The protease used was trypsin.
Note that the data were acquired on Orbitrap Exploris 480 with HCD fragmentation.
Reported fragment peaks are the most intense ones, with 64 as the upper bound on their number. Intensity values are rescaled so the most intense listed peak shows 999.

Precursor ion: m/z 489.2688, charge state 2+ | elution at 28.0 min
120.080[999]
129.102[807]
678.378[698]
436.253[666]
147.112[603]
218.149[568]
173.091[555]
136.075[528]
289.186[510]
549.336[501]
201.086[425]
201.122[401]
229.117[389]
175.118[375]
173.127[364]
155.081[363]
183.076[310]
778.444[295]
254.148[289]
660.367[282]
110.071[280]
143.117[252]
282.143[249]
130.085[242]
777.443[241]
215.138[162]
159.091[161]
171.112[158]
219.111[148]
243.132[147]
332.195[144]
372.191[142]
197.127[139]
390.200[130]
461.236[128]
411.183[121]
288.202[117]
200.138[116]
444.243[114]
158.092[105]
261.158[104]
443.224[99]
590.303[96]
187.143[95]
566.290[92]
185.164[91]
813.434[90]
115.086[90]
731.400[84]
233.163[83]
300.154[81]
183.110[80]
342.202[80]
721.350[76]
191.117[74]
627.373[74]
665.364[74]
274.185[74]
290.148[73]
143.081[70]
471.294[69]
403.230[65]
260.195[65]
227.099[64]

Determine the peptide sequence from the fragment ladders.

A precursor at m/z 489.2688 with charge 2+ means a neutral mass of 976.523 Da.

For the y series, read from the C-terminus and start from water plus a proton (19.018):
y1 147.112: +128.094 = K
y2 218.149: +71.037 = A
y3 289.186: +71.037 = A
y4 436.253: +147.067 = F
y5 549.336: +113.083 = L/I
y6 678.378: +129.042 = E
y7 777.443: +99.065 = V
Last y -> MH+ (whole peptide): 200.09 = a gap, perhaps A + E

Starting from a proton (1.007), the b series reads from the N-terminus:
b2 201.086: +200.079 = a gap, perhaps A + E
b3 300.154: +99.068 = V

Result: [200.079 Da]VELFAAK, incomplete where a mass is shown. L = Leu or Ile.

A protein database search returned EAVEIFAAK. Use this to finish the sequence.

EA weighs 200.080, for the gap of 200.079.
Its calculated mass is 976.523 Da, and the precursor gives 976.523.

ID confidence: almost certain
Identified fragments:
  115.086 internal-AA-CO
  120.080 immonium F
  129.102 y1-H2O
  130.085 y1-NH3
  143.081 internal-AA
  143.117 internal-AV-CO
  147.112 y1
  171.112 internal-AV
  173.091 a2
  183.076 b2-H2O
  191.117 internal-FA-CO
  200.138 y2-H2O
  201.086 b2
  201.122 y2-NH3
  215.138 internal-EI-CO
  218.149 y2
  219.111 internal-FA
  229.117 internal-VE
  233.163 internal-IF-CO
  243.132 internal-EI
  261.158 internal-IF
  282.143 b3-H2O
  289.186 y3
  290.148 internal-FAA
  300.154 b3
  332.195 internal-IFA
  342.202 internal-VEI
  372.191 internal-EIF-H2O
  390.200 internal-EIF
  403.230 internal-IFAA
  411.183 b4-H2O
  436.253 y4
  461.236 internal-EIFA
  549.336 y5
  660.367 y6-H2O
  678.378 y6
  777.443 y7